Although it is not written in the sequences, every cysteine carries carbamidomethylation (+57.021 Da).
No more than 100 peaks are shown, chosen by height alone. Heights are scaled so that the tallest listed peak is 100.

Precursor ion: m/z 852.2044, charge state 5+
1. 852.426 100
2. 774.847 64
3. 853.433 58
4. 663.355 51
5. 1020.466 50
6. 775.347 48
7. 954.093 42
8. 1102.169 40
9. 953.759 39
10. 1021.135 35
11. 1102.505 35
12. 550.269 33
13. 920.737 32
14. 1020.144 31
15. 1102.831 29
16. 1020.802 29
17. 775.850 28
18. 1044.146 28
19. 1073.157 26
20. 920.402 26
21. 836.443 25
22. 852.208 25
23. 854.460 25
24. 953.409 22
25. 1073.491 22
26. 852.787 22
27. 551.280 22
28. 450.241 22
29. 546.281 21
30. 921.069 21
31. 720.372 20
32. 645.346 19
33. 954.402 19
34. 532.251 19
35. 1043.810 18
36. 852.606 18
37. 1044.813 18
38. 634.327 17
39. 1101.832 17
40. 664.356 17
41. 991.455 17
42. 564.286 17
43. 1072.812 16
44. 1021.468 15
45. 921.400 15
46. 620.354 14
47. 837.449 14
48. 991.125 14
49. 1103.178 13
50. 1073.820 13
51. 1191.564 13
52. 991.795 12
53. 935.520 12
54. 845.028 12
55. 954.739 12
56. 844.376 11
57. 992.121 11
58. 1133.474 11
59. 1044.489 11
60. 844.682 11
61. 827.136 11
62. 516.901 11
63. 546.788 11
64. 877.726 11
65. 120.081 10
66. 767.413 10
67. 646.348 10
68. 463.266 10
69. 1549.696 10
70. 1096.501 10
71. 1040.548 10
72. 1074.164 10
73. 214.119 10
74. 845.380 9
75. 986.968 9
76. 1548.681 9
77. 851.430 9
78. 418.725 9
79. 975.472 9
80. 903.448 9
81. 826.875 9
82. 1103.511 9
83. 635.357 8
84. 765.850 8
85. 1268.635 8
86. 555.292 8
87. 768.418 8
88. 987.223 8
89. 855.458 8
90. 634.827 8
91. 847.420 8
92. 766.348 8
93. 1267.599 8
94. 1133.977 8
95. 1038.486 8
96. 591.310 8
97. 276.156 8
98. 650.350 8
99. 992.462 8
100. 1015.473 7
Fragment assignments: 120.08 = imm. F | 214.12 = b2 | 276.16 = y2 | 418.73 = b8-18^2 | 450.24 = b4 | 516.90 = y13^3 | 555.29 = b11-18^2 | 564.29 = b11^2 | 591.31 = b12-17^2 | 620.35 = b6 | 634.33 = b13-18^2 | 634.83 = b13-18^2+i | 765.85 = y13-18^2 | 766.35 = y13-18^2+i | 767.41 = b7 | 768.42 = b7+i | 774.85 = y13^2 | 775.35 = y13^2+i | 775.85 = y13^2+2i | 836.44 = b8-18 | 837.45 = b8-18+i | 844.38 = y21^3 | 847.42 = y7 | 854.46 = b8 | 855.46 = b8+i | 903.45 = b25^3 | 920.40 = y23^3 | 920.74 = y23^3+i | 921.07 = y23^3+2i | 921.40 = y23^3+3i | 935.52 = b9-18 | 953.41 = y24^3 | 975.47 = y8 | 991.13 = y25^3 | 991.46 = y25^3+i | 991.80 = y25^3+2i | 1020.14 = y26^3 | 1040.55 = b10 | 1043.81 = y27^3 | 1044.15 = y27^3+i | 1044.49 = y27^3+2i | 1072.81 = y28^3 | 1101.83 = y29^3 | 1102.17 = y29^3+i | 1102.51 = y29^3+2i | 1102.83 = y29^3+3i | 1133.47 = y19^2 | 1133.98 = y19^2+i | 1191.56 = y10 | 1268.64 = b13-17 | 1548.68 = y13 | 1549.70 = y13+i
Ranked matches:
1. VNVHGIFSVSSASLVEVHKSEENEEPMETDQNAKEEEK via the M+1 peak - probable
2. VNVHGIFSVSSASLVEVHKSEEN[+0.9840]EEPMETDQNAKEEEK - outside chance
Either deamidation, or the instrument picked a heavier isotope.
Monoisotopic mass: 4254.9863 Da
Intensity explained: 48%
Bonds covered: 19 of 37
Source protein: Heat shock 70 kDa protein 4 (HSPA4, P34932)
Organism: Homo sapiens
Precursor neutral mass: 4255.986 Da (M+1 peak)

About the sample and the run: Sample from Homo sapiens. Protein cleavage by trypsin. Fragmentation was done with HCD.